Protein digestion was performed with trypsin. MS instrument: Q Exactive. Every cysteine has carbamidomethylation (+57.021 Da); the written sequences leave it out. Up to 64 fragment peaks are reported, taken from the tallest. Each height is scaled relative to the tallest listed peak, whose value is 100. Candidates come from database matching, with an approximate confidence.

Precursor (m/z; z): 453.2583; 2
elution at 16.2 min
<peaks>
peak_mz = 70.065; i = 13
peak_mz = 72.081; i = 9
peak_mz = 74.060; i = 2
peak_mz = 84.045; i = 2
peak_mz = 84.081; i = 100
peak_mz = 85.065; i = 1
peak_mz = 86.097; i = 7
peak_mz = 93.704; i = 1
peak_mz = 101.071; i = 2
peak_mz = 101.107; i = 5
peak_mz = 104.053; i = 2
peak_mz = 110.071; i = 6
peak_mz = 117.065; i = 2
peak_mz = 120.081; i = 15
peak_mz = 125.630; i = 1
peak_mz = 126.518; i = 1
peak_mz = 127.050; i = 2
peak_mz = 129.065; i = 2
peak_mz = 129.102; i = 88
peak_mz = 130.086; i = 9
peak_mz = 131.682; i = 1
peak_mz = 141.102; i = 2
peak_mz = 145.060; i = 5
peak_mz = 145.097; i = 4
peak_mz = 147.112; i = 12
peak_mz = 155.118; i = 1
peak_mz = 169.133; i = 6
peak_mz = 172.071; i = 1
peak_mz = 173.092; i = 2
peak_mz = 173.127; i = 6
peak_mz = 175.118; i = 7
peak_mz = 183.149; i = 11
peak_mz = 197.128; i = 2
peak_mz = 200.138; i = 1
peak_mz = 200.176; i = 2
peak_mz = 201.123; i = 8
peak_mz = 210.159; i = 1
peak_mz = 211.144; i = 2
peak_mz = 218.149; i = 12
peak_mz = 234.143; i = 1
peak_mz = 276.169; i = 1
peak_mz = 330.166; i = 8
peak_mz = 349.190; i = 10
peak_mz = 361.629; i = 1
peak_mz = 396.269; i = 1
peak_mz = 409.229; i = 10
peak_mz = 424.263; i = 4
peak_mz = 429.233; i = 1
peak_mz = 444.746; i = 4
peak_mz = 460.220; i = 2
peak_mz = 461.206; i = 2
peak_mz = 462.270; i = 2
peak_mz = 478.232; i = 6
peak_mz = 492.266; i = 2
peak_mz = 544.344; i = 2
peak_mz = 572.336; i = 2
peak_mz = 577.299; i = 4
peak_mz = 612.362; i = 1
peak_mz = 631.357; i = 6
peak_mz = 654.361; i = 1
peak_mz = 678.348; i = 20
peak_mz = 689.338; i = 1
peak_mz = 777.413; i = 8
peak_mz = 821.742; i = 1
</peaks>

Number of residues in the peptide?
A total of 8 residues.

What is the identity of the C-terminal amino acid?
K, that is, lysine.

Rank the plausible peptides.
* KVTVEMAK (firm)

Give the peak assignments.
ion	m/z
immonium K-NH3	84.081
y1-H2O	129.102
y6	678.348
y1	147.112
y2	218.149
y3	349.190
y1-NH3	130.086
immonium V	72.081
y7	777.413
y2-NH3	201.123
int(TVE)	330.166
y4	478.232
a1	101.107
y5	577.299
precursor-NH3++	444.746
y4-NH3	461.206
immonium T	74.060
immonium M	104.053
immonium E-H2O	84.045
a2	200.176
b2-NH3	211.144
y4-H2O	460.220
y2-H2O	200.138
b2-H2O	210.159
int(VTVE)	429.233

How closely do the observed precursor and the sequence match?
Calc. m/z 453.2599, error -3.5 ppm.

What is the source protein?
Uncharacterized protein (MEDL_53270, A0A8S3UF80), residues 380 to 387.

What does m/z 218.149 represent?
That peak, m/z 218.149, is y2: the last 2 residues (AK), charge 1+.